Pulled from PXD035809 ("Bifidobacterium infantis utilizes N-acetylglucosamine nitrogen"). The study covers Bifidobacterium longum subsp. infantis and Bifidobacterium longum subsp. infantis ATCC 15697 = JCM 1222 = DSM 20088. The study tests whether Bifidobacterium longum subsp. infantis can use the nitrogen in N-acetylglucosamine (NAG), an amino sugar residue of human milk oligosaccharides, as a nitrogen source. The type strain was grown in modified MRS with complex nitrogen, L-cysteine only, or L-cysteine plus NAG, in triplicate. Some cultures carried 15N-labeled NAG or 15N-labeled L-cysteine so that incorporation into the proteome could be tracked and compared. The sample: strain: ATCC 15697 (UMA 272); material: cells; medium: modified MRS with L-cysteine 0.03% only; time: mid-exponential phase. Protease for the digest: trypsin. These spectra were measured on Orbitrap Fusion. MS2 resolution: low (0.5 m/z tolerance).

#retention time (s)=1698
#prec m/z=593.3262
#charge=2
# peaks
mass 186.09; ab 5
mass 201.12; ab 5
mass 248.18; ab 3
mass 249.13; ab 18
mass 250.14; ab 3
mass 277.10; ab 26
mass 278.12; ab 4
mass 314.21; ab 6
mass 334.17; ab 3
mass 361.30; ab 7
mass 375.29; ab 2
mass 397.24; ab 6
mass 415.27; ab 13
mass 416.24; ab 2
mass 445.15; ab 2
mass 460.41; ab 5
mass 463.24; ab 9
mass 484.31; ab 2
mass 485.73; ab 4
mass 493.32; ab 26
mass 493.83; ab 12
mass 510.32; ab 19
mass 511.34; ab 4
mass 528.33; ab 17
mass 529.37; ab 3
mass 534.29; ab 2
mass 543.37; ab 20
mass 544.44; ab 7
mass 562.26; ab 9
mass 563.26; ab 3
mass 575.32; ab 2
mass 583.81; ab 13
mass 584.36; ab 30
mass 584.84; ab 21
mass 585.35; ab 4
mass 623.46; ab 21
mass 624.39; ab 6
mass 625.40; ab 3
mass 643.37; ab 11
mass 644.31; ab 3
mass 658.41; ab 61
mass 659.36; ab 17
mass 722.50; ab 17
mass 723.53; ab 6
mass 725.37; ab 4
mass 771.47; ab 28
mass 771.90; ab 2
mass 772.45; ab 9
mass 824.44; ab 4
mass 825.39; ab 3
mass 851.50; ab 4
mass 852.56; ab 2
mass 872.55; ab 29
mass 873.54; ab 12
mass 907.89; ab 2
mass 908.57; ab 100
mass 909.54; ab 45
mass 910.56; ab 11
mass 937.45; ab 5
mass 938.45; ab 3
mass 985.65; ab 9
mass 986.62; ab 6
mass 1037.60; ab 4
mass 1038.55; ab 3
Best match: AELTIDPASIR
Reliability: firm, 99%
Modifications: none; Formula: C51H88N14O18; Monoisotopic mass: 1184.6401 Da; Precursor mass error: -1.9 ppm; Bond coverage: 6 of 10; Organism: Bifidobacterium longum; Precursor neutral mass: 1184.638 Da; Order taken from the database: A1-E2, P7-A8, S9-R11
Assigned peaks: 375.29 -> y3, 543.37 -> y5, 658.41 -> y6, 771.47 -> y7, 872.55 -> y8, 985.65 -> y9, 493.32 -> y9^2, 201.12 -> b2, 314.21 -> b3, 415.27 -> b4, 528.33 -> b5, 643.37 -> b6, 397.24 -> b4-H2O, 510.32 -> b5-H2O, 722.50 -> b7-H2O, 584.36 -> p-H2O^2, 416.24 -> b4 isotope, 511.34 -> b5-H2O isotope, 529.37 -> b5 isotope, 544.44 -> y5 isotope, 644.31 -> b6 isotope, 659.36 -> y6 isotope, 723.53 -> b7-H2O isotope, 873.54 -> y8 isotope, 986.62 -> y9 isotope